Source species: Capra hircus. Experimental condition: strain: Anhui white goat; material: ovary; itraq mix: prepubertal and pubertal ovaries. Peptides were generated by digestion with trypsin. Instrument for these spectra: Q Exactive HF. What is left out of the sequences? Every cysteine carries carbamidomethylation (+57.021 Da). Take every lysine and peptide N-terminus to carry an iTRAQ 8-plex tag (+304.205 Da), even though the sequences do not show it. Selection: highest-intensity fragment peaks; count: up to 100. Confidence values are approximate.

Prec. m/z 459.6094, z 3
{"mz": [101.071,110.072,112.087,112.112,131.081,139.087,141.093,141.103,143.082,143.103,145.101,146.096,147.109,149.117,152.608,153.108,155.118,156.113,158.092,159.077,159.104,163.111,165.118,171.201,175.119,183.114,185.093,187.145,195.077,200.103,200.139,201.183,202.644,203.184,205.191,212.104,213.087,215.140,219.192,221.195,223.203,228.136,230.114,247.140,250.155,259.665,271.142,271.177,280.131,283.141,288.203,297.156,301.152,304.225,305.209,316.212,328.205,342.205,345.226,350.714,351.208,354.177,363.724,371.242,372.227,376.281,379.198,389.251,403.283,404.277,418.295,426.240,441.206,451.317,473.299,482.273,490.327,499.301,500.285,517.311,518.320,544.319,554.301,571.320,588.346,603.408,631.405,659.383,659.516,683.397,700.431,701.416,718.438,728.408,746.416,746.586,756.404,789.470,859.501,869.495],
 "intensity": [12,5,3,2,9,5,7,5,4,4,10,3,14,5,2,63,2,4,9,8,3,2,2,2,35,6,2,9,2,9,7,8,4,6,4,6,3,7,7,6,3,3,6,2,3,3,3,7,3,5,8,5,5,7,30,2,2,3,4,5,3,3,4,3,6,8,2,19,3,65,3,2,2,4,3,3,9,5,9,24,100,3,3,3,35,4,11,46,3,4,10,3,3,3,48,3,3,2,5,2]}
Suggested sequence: VNLSAAQTLR
Confidence: 0.99
Not ruled out: none found
PTMs: only the fixed ones
Calculated monoisotopic mass: 1375.8090 Da
Intensity explained: 65%
Bond coverage: 9 of 9
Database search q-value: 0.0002
Neutral mass: 1375.806 Da
Residues the ladder does not order: none
Interpreted peaks: 175.119 -> y1; 288.203 -> y2; 389.251 -> y3; 517.311 -> y4; 588.346 -> y5; 659.383 -> y6; 746.416 -> y7; 859.501 -> y8; 404.277 -> b1; 518.320 -> b2; 631.405 -> b3; 718.438 -> b4; 789.470 -> b5; 158.092 -> y1-17; 271.177 -> y2-17; 371.242 -> y3-18; 372.227 -> y3-17; 499.301 -> y4-18; 500.285 -> y4-17; 250.155 -> y4-18^2; 571.320 -> y5-17; 728.408 -> y7-18; 700.431 -> b4-18; 701.416 -> b4-17; 376.281 -> a1; 490.327 -> a2; 603.408 -> a3; 131.081 -> internal SA-28; 143.082 -> internal AA; 159.077 -> internal SA; 187.145 -> internal TL-28; 200.103 -> internal AQ; 200.139 -> internal NL-28; 212.104 -> internal QT-18; 215.140 -> internal TL; 228.136 -> internal NL; 230.114 -> internal QT; 271.142 -> internal AAQ; 283.141 -> internal AQT-18; 301.152 -> internal AQT; 101.071 -> immonium Q; 112.087 -> immonium R-17